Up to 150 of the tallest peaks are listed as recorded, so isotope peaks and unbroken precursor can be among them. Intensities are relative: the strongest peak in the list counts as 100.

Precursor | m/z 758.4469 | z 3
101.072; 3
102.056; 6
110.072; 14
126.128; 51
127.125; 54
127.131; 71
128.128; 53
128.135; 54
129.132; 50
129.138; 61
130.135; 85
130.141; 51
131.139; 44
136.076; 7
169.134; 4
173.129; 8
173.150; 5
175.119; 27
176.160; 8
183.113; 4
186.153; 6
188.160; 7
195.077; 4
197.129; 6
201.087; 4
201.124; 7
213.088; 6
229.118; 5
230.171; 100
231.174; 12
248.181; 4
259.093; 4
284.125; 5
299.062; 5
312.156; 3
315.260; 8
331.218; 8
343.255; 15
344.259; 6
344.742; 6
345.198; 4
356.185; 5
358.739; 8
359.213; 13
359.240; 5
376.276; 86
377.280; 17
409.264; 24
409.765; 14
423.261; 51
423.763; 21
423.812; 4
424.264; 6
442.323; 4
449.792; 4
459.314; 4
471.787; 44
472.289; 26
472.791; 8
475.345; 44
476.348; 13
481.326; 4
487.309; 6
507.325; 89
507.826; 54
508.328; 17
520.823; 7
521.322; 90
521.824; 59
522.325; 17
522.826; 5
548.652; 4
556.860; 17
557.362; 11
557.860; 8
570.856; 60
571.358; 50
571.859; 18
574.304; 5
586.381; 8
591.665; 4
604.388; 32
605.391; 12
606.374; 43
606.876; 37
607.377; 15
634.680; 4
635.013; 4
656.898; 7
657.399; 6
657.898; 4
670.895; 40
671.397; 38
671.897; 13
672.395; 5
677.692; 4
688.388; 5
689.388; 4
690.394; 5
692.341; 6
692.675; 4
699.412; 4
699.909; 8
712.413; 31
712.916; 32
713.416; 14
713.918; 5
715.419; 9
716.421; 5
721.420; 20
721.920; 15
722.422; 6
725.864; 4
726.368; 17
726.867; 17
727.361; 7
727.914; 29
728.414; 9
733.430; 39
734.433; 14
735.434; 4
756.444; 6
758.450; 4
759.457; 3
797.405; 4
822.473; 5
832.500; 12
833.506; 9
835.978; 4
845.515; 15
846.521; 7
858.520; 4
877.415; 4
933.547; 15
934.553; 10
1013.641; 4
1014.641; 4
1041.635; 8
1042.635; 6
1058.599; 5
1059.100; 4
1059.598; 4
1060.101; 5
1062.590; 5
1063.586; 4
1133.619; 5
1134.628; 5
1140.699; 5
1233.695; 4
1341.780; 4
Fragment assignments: 230.171 -> intact tag, 521.322 -> b5^2+, 376.276 -> y1, 130.135 -> tag reporter, 127.131 -> tag reporter, 129.138 -> tag reporter, 570.856 -> b6^2+, 521.824 -> b5^2+ isotope, 127.125 -> tag reporter, 128.135 -> tag reporter, 128.128 -> tag reporter, 423.261 -> b3^2+, 130.141 -> tag reporter, 126.128 -> tag reporter, 129.132 -> tag reporter, 571.358 -> b6^2+ isotope, 475.345 -> y2, 471.787 -> b4^2+, 131.139 -> tag reporter, 606.374 -> b7^2+, 670.895 -> b8^2+, 733.430 -> y4, 671.397 -> b8^2+ isotope, 606.876 -> b7^2+ isotope, 712.916 -> b9-H2O^2+ isotope, 604.388 -> y3, 712.413 -> b9-H2O^2+, 472.289 -> b4^2+ isotope, 423.763 -> b3^2+ isotope, 721.420 -> b9^2+, 571.859 -> b6^2+ 2nd isotope, 377.280 -> y1 isotope, 522.325 -> b5^2+ 2nd isotope, 933.547 -> y6, 845.515 -> b3, 607.377 -> b7^2+ 2nd isotope, 721.920 -> b9^2+ isotope, 734.433 -> y4 isotope, 713.416 -> b9-H2O^2+ 2nd isotope, 359.213 -> b1, 671.897 -> b8^2+ 2nd isotope, 476.348 -> y2 isotope, 832.500 -> y5, 605.391 -> y3 isotope, 231.174 -> intact tag isotope, 934.553 -> y6 isotope, 833.506 -> y5 isotope, 715.419 -> y4-H2O, 173.129 -> internal TV-CO, 358.739 -> b2^2+, 586.381 -> y3-H2O, 331.218 -> a1, 1041.635 -> b5, 472.791 -> b4^2+ 2nd isotope, 846.521 -> b3 isotope, 201.124 -> internal TV, 102.056 -> E immonium, 197.129 -> internal PV, 722.422 -> b9^2+ 2nd isotope, 424.264 -> b3^2+ 2nd isotope, 1042.635 -> b5 isotope, 487.309 -> internal K[TMT6plex]E, 716.421 -> y4-H2O isotope, 713.918 -> b9-H2O^2+ 3rd isotope, 1133.619 -> y8, 672.395 -> b8^2+ 3rd isotope, 1062.590 -> y7, 1134.628 -> y8 isotope, 229.118 -> internal VE, 1140.699 -> b6, 522.826 -> b5^2+ 3rd isotope, 359.240 -> b2^2+ isotope, 201.087 -> internal AE, 459.314 -> internal K[TMT6plex]E-CO, 758.450 -> p^3+, 735.434 -> y4 2nd isotope, 169.134 -> internal PV-CO, 1013.641 -> a5, 259.093 -> internal EE, 1014.641 -> a5 isotope, 183.113 -> internal TV-H2O, 1063.586 -> y7 isotope
Proposed sequence: [TMT6plex]-EK[TMT6plex]EPVVAETVEEVK[TMT6plex]
Chance of being right: 99%
PTMs: a TMT 6/10/11-plex tag on the N-terminus, a TMT 6/10/11-plex tag on K2 and a TMT 6/10/11-plex tag on K14
Monoisotopic mass: 2272.3135 Da
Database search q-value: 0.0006
Species: Mus musculus
Observed mass: 2272.319 Da
Order taken from the database: none

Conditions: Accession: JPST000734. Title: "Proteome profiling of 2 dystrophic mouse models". Sample organism: Mus musculus. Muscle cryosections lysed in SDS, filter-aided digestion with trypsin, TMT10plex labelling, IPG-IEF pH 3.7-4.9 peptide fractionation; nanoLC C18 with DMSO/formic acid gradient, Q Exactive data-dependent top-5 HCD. The sample: strain: C57BL/6 background; material: tibialis anterior muscle; health: mixed: healthy and Duchenne muscular dystrophy models; time: 80 weeks of age; multiplexed genotypes: wild type, mdx, mdx52 (3 mice each); fraction: IEF fraction 40. Cleavage enzyme: trypsin. Instrument used: Q Exactive. Fragmentation used: HCD.